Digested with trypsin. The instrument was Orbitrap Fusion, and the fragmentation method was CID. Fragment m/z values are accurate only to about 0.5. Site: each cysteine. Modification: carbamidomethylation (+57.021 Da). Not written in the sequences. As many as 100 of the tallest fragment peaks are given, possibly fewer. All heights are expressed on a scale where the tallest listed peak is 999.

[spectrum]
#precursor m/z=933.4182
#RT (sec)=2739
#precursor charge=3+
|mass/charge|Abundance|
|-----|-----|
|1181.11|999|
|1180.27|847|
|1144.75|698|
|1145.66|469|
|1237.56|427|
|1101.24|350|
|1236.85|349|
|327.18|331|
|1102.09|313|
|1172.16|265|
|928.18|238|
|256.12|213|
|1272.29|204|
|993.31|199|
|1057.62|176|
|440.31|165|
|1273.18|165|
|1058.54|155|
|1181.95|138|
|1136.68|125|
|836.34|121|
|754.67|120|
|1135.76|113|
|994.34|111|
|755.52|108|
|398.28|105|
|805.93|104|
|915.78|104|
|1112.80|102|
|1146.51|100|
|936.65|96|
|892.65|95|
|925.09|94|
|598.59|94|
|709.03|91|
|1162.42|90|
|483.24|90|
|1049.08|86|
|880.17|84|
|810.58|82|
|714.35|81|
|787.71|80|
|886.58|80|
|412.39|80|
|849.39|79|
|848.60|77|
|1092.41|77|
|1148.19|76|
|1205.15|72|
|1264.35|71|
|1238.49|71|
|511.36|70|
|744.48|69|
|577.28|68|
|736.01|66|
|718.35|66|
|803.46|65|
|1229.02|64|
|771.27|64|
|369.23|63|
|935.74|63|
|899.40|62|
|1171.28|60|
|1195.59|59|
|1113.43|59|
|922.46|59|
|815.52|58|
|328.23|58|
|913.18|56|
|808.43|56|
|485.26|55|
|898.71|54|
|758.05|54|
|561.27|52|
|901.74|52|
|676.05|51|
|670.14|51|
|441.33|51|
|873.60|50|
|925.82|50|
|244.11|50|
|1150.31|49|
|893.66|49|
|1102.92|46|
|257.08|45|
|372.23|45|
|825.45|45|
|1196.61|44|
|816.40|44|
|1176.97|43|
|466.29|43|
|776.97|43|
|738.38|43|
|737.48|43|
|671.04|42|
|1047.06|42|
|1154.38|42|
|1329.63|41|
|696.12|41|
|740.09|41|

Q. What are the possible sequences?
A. AALALASSENSSSTPEECEEM[Oxidation]SEKPK
Probability: 99%

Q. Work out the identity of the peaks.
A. y2 (244.11); y3 (372.23); y8 (993.31); y12^2 (754.67); y15^2 (892.65); y18^2 (1057.62); y19^2 (1101.24); y20^2 (1144.75); y21^2 (1180.27); y22^2 (1236.85); y23^2 (1272.29); b3 (256.12); b4 (327.18); b5 (440.31); b6 (511.36); y4-H2O or a6 (483.24); b5 isotope (441.33); y8 isotope (994.34)

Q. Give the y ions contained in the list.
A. y2, y3, y8, y12, y15, y18, y19, y20, y21, y22 and y23.

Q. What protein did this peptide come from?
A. Nucleolar protein 56 (NOP56, O00567), residues 455 to 480.

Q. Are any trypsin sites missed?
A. No, none.